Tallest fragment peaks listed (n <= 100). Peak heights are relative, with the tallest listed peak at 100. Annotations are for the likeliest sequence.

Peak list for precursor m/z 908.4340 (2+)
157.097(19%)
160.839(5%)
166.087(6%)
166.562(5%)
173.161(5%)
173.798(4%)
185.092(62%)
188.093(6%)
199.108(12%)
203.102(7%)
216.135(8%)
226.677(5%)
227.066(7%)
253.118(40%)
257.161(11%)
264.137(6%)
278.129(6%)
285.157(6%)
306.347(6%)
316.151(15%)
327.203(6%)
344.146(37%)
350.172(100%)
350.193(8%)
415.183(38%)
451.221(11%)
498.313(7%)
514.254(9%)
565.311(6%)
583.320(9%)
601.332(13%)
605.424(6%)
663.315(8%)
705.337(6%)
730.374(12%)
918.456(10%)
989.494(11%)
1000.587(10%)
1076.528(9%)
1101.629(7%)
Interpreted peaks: 157.097 (internal-PS-CO) | 166.087 (y1) | 185.092 (internal-PS) | 199.108 (internal-TP) | 203.102 (internal-TT) | 216.135 (internal-SK) | 253.118 (y2) | 257.161 (a4) | 285.157 (b4) | 350.172 (y3) | 451.221 (y4) | 583.320 (b7-H2O) | 601.332 (b7) | 730.374 (b8) | 918.456 (b10) | 989.494 (b11) | 1076.528 (b12)
ID: GGGLSKTESTASSTTTPSF (high)
PTMs: none
Chemical formula: C75H122N20O32
Theoretical neutral mass: 1814.8534 Da
Backbone bonds with an ion: 10 of 18
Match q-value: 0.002
Residues the ladder does not order: G1-L4, S5-T7, S9-T10, S13-T15

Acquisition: organism=Caenorhabditis elegans. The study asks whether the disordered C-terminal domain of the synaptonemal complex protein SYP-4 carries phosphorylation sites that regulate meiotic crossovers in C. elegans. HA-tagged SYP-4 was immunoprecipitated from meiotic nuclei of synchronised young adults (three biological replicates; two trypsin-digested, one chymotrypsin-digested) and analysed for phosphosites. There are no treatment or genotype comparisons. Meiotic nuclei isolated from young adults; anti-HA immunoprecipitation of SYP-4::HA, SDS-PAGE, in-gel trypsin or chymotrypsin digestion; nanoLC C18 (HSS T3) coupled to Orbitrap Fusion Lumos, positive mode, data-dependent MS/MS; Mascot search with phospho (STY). Recorded for this sample: strain: syp-4::ha(ie29); gfp::cosa-1(meIs8); genotype: HA-tagged SYP-4, GFP-tagged COSA-1; material: meiotic nuclei from germline; time: young adult (48 hours after L1); medium: peptone-enriched nematode growth medium with E. coli OP50; treatment: bait: anti-HA antibody (SYP-4::HA); extract: anti-HA immunoprecipitation, in-gel digestion. Proteolysis was carried out with chymotrypsin.